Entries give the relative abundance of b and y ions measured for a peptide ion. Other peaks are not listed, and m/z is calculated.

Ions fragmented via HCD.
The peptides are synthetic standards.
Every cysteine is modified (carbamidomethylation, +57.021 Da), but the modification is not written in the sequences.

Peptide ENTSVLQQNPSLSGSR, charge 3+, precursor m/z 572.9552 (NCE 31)
175.119;47.5 = y1+
244.093;10.7 = b2+
262.151;14.7 = y2+
319.172;18.6 = y3+
345.140;7.0 = b3+
352.190;39.3 = y7++
406.204;25.4 = y4+
409.212;7.2 = y8++
432.173;5.2 = b4+
519.289;39.3 = y5+
531.241;7.2 = b5+
537.270;2.4 = y10++
606.321;16.0 = y6+
643.347;1.9 = y12++
644.325;1.8 = b6+
703.373;100.0 = y7+
737.386;2.0 = y14++
772.384;1.5 = b7+
817.416;17.4 = y8+
900.442;3.7 = b8+
945.475;15.0 = y9+
1014.485;6.9 = b9+
1073.533;3.3 = y10+
1186.617;0.3 = y11+
1198.570;2.2 = b11+

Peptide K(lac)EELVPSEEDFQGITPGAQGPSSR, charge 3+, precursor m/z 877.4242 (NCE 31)
175.119;15.8 = y1+
230.108;5.4 = b3++
252.132;1.0 = y5++
316.162;1.0 = y6++
330.166;17.8 = b2+
349.183;2.5 = y3+
428.227;10.9 = b7++
428.717;35.3 = y9++
446.236;75.4 = y4+
459.209;41.4 = b3+
479.241;7.3 = y10++
503.257;20.5 = y5+
572.293;41.1 = b4+
671.361;38.5 = b5+
688.317;2.0 = b11++
702.353;2.5 = y7+
759.371;13.1 = y15++
759.374;13.1 = y8+
768.414;1.4 = b6+
780.857;3.5 = b13++
856.427;100.0 = y9+
887.923;3.8 = b15++
957.475;52.3 = y10+
980.456;5.1 = y19++
984.488;1.9 = b8+
1070.559;15.9 = y11+
1127.580;21.7 = y12+
1228.558;1.6 = b10+
1228.577;1.6 = b23++
1255.639;4.0 = y13+
1375.626;0.6 = b11+
1402.707;1.8 = y14+
1503.685;0.5 = b12+
1560.706;1.8 = b13+
1646.777;1.0 = y16+
1673.791;0.8 = b14+

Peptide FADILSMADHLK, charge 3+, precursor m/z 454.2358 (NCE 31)
147.113;27.5 = y1+
199.132;4.3 = y3++
219.113;26.7 = b2+
260.197;6.5 = y2+
292.164;5.3 = y5++
334.140;65.4 = b3+
357.684;6.5 = y6++
397.256;34.4 = y3+
401.200;8.4 = y7++
447.224;10.9 = b4+
457.742;10.5 = y8++
512.283;24.3 = y4+
514.284;3.5 = y9++
551.255;3.4 = b10++
560.308;6.3 = b5+
571.797;2.9 = y10++
583.320;54.8 = y5+
607.316;5.3 = y11++
647.340;5.9 = b6+
714.360;34.6 = y6+
801.392;100.0 = y7+
914.476;51.8 = y8+
1027.560;3.8 = y9+

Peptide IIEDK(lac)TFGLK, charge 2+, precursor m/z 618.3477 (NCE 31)
147.113;15.8 = y1+
227.175;34.9 = b2+
260.197;2.7 = y2+
283.171;0.6 = y5++
317.218;14.4 = y3+
356.218;2.1 = b3+
440.742;0.3 = y7++
460.242;1.1 = b7++
464.287;15.0 = y4+
471.245;0.7 = b4+
561.806;4.4 = y9++
565.334;16.3 = y5+
671.361;0.6 = b5+
765.451;14.2 = y6+
772.409;0.6 = b6+
880.477;23.2 = y7+
976.499;0.5 = b8+
1009.520;100.0 = y8+
1089.583;0.5 = b9+
1122.604;16.6 = y9+

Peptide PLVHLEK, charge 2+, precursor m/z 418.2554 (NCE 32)
147.113;83.3 = y1+
211.144;55.0 = b2+
263.653;4.1 = y4++
280.681;3.9 = b5++
310.213;8.7 = b3+
389.239;37.8 = y3+
447.271;10.1 = b4+
526.298;41.6 = y4+
560.355;12.8 = b5+
625.367;100.0 = y5+
689.398;7.6 = b6+
738.451;62.5 = y6+